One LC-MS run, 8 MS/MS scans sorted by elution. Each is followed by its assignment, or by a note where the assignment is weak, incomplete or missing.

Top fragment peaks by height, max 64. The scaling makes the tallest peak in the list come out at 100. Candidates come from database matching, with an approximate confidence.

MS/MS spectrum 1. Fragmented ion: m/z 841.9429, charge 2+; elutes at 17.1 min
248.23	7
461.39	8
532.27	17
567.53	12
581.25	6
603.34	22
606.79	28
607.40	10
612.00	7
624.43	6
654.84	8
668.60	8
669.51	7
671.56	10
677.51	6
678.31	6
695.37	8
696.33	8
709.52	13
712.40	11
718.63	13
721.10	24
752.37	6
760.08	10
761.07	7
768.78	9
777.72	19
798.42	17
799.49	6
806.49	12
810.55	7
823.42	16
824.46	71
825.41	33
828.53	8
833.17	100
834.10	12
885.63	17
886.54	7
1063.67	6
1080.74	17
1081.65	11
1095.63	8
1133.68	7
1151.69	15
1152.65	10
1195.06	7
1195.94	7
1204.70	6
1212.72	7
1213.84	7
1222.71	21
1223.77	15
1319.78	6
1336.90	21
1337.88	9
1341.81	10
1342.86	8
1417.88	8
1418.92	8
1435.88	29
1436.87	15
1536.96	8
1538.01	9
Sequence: EIVEGNRGPQAANVTK (prob. 0.99)
Error: -2.1 ppm
Intensity explained: 65%
Bonds covered: 12 of 15
Explained peaks:
248.23 → y(2)
461.39 → y(4)
532.27 → y(5)
603.34 → y(6)
828.53 → y(8)
885.63 → y(9)
1212.72 → y(12)
606.79 → y(12)(2+)
1341.81 → y(13)
671.56 → y(13)(2+)
721.10 → y(14)(2+)
777.72 → y(15)(2+)
798.42 → b(7)
1080.74 → b(10)
1151.69 → b(11)
1222.71 → b(12)
612.00 → b(12)(2+)
1336.90 → b(13)
1435.88 → b(14)
718.63 → b(14)(2+)
1536.96 → b(15)
810.55 → y(8)-H2O
624.43 → b(6)-H2O
1063.67 → b(10)-NH3
1133.68 → b(11)-H2O
1204.70 → b(12)-H2O
1319.78 → b(13)-NH3
1417.88 → b(14)-H2O
1418.92 → b(14)-NH3
833.17 → prec-H2O(2+)
799.49 → b(7) iso1
886.54 → y(9) iso1
1081.65 → b(10) iso1
1152.65 → b(11) iso1
1223.77 → b(12) iso1
1337.88 → b(13) iso1
1342.86 → y(13) iso1
1436.87 → b(14) iso1
1538.01 → b(15) iso1

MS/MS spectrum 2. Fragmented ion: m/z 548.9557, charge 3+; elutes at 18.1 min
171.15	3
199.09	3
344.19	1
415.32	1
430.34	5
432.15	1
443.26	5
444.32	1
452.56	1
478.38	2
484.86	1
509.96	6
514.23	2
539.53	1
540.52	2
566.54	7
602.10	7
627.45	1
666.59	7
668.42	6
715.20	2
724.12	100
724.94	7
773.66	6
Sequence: VVDEAINQVSSQ[Deamidated]RAK (prob. 0.40); VVDEAIN[Deamidated]QVSSQRAK (prob. 0.25); VVDEAINQ[Deamidated]VSSQRAK (prob. 0.25); something else (prob. 0.10)
Explained peaks for the first candidate:
509.96 → y(9)(2+)
566.54 → y(10)(2+)
602.10 → y(11)(2+)
666.59 → y(12)(2+)
724.12 → y(13)(2+)
773.66 → y(14)(2+)
199.09 → b(2)
443.26 → b(4)
171.15 → a(2)
444.32 → b(4) iso1

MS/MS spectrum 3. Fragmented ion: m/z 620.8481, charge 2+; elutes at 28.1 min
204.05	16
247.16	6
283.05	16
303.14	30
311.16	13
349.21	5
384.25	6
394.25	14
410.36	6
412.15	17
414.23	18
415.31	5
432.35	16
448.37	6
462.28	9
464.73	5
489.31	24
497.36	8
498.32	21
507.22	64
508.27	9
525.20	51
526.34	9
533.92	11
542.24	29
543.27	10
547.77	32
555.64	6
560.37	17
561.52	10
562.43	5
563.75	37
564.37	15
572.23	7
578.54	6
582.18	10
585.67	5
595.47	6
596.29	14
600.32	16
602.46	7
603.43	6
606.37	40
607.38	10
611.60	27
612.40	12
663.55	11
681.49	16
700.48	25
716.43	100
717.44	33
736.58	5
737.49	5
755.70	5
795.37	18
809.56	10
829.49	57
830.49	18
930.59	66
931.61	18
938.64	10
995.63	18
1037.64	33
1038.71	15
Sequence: unknown

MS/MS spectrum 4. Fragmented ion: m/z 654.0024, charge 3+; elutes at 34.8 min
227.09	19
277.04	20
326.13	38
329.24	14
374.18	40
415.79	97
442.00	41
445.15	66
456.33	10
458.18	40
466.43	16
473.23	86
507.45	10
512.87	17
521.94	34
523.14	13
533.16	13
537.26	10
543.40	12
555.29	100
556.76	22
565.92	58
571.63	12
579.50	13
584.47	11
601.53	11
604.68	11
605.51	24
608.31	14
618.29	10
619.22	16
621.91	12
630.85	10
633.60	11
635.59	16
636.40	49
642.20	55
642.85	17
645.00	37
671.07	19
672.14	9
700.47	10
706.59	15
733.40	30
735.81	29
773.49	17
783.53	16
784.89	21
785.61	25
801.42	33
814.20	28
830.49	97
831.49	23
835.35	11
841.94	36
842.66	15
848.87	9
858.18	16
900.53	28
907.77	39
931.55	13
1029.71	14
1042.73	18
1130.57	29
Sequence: KVDEEVTVQ[Deamidated]TPGGEMLVK (prob. 0.98)
Error: -0.9 ppm
Intensity explained: 35%
Bonds covered: 7 of 17
Explained peaks:
733.40 → y(7)
830.49 → y(8)
415.79 → y(8)(2+)
931.55 → y(9)
466.43 → y(9)(2+)
630.85 → y(12)(2+)
700.47 → b(6)
900.53 → b(8)
1130.57 → b(10)
565.92 → b(10)(2+)
642.85 → b(12)(2+)
907.77 → b(17)(2+)
556.76 → b(10)-H2O(2+)
605.51 → b(11)-H2O(2+)
735.81 → b(14)(2+) or y(14)-H2O(2+)
801.42 → b(7) or b(15)(2+)
858.18 → b(16)(2+) or y(16)-H2O(2+)
831.49 → y(8) iso1

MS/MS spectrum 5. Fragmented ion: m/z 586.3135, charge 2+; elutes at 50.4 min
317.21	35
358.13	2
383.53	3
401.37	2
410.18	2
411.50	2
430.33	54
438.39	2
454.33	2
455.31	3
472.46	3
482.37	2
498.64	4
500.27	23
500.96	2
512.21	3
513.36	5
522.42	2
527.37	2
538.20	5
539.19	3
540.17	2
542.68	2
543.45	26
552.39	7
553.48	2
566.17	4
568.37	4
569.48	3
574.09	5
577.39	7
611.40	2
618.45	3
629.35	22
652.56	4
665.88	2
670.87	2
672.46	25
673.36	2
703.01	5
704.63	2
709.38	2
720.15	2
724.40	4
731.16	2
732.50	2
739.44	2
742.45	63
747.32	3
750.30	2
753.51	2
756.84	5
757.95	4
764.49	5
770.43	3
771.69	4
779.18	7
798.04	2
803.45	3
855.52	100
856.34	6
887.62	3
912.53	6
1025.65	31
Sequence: VGDEVEIIGLQ (prob. 0.99)
Error: -0.7 ppm
Intensity explained: 73%
Bonds covered: 7 of 10
Explained peaks:
317.21 → y(3)
430.33 → y(4)
543.45 → y(5)
672.46 → y(6)
401.37 → b(4)
500.27 → b(5)
629.35 → b(6)
742.45 → b(7)
855.52 → b(8)
912.53 → b(9)
1025.65 → b(10)
753.51 → y(7)-H2O
724.40 → b(7)-H2O
673.36 → y(6) iso1
856.34 → b(8) iso1

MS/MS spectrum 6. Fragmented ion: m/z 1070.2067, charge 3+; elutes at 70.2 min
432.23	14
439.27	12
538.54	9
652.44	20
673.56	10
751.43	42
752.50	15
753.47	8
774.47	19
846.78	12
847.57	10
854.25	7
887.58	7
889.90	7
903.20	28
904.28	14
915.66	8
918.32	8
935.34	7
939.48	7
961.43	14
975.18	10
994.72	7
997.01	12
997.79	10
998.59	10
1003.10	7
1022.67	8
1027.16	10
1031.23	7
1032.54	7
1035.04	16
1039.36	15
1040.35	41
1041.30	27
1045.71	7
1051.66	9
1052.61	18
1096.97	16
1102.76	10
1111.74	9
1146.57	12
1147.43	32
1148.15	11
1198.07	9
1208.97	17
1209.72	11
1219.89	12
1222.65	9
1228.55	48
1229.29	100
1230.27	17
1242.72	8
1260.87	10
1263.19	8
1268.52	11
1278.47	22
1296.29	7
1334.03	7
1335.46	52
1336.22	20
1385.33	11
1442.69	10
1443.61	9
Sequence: EIVEQFGDDQLDAFVAGIGTGGTITGAGEVLK as its M+1 isotope (prob. 0.75); EIVEQFGDDQ[Deamidated]LDAFVAGIGTGGTITGAGEVLK (prob. 0.05); EIVEQ[Deamidated]FGDDQLDAFVAGIGTGGTITGAGEVLK (prob. 0.05); something else (prob. 0.15)
Explained peaks for the first candidate:
673.56 → y(7)
774.47 → y(8)
887.58 → y(9)
1045.71 → y(11)
1102.76 → y(12)
1260.87 → y(14)
751.43 → y(17)(2+)
889.90 → b(16)(2+)
1003.10 → b(19)(2+)
1268.52 → b(25)(2+)
1242.72 → y(14)-H2O
1296.29 → y(27)-H2O(2+)
1442.69 → b(13)-H2O
1443.61 → b(13)-H2O iso1

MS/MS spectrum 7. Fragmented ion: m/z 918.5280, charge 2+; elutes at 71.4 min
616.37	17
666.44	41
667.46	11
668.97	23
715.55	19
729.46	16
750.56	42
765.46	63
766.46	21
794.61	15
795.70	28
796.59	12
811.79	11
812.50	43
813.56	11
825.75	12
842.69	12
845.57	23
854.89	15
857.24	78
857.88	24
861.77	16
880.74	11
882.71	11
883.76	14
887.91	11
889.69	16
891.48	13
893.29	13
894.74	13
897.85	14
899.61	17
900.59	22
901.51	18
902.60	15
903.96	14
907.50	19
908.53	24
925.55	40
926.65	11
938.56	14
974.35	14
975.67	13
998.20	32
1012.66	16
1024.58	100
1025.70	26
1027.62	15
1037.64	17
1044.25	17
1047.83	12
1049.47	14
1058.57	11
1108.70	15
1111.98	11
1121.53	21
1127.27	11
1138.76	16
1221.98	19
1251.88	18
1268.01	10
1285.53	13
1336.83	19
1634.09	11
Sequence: no confident match

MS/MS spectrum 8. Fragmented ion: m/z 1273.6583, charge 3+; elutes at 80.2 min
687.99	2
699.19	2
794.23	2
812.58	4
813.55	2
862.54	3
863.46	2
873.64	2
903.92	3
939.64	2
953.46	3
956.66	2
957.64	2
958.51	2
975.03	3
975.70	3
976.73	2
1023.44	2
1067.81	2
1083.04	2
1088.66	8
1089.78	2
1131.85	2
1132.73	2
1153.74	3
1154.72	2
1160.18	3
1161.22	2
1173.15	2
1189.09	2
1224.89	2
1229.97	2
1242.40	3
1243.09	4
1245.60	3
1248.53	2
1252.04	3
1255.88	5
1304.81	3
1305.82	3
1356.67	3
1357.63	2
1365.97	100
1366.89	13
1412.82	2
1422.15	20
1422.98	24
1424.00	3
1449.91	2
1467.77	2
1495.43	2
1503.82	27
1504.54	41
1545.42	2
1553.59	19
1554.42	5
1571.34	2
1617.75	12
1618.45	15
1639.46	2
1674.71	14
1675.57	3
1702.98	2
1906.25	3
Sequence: ELDILEVYLPEQLSEEELRTIVN[Deamidated]ETIAEVGASSK as its M+1 isotope (prob. 0.75); ELDILEVYLPEQ[Deamidated]LSEEELRTIVNETIAEVGASSK as its M+1 isotope (prob. 0.15)
Explained peaks for the first candidate:
1365.97 → y(25)(2+)
1422.15 → y(26)(2+)
1503.82 → y(27)(2+)
1553.59 → y(28)(2+)
1617.75 → y(29)(2+)
1674.71 → y(30)(2+)
812.58 → b(7)
975.70 → b(8)
1571.34 → b(27)(2+)
957.64 → b(8)-H2O
813.55 → b(7) iso1
976.73 → b(8) iso1

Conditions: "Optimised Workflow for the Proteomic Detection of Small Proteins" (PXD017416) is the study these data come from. Sample organism: Bacillus subtilis subsp. subtilis str. 168. Cells sonicated; optional small-protein enrichment on 8.5 nm pore styrene-divinylbenzene resin; TCEP/iodoacetamide; digestion with trypsin, Lys-C or Arg-C (RapiGest in main experiment); C18 tips; nanoLC C18 20 cm; top20 CID on Orbitrap Elite or top10 HCD on Q Exactive. Recorded for this sample: strain: 168 trp+; material: cells (intracellular proteins); extract: Lys-C digest; method: LTQ Orbitrap Elite, CID. Proteins were subjected to digestion with trypsin. Fragmented by CID. Fragments were measured at unit resolution, so match them within 0.5 m/z.